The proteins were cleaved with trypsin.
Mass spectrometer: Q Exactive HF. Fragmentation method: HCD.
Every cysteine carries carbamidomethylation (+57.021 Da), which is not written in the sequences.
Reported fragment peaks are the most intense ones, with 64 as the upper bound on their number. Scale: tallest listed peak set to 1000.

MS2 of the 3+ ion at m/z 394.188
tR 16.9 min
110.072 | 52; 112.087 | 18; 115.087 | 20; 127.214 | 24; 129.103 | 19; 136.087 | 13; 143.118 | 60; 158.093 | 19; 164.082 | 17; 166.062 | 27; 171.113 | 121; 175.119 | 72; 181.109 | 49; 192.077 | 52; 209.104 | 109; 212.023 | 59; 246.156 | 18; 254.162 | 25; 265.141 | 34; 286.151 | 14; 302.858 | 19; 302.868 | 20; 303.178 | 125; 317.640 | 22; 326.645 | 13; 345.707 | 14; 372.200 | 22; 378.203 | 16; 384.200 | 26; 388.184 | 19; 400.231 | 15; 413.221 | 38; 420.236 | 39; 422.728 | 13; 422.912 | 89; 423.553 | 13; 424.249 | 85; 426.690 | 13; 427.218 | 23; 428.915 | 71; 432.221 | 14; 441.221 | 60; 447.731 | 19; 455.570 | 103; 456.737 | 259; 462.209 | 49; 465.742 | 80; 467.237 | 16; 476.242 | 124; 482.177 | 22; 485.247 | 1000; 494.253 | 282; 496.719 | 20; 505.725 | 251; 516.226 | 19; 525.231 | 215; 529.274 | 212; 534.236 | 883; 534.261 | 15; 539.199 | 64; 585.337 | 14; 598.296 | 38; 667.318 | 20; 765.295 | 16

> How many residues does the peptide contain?
11 residues in total.

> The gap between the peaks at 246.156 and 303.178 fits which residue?
Spacing 57.022 -> glycine (G), residue mass 57.021.

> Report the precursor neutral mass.
Using (m/z − 1.00728) × 3, the mass is 1179.542 Da.

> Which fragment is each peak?
485.247 [y10-H3PO4^2], 534.236 [y10^2], 456.737 [y9-H3PO4^2], 505.725 [y9^2], 525.231 [y10-H2O^2], 529.274 [y5], 303.178 [y3], 171.113 [b2], 175.119 [y1], 143.118 [a2], 462.209 [y8^2], 598.296 [y6-H3PO4], 413.221 [y8-H3PO4^2], 265.141 [y5^2], 372.200 [internal GSAR], 482.177 [internal SARS[Phospho]], 317.640 [b6-H2O^2], 496.719 [y9-H2O^2], 158.093 [y1-NH3], 388.184 [precursor-H2O^3], 112.087 [immonium R-NH3], 246.156 [y2], 286.151 [y3-NH3], 432.221 [y4], 326.645 [b6^2], 426.690 [y7^2]

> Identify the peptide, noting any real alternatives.
LGSARS[Phospho]PEGAR
Confidence: 0.99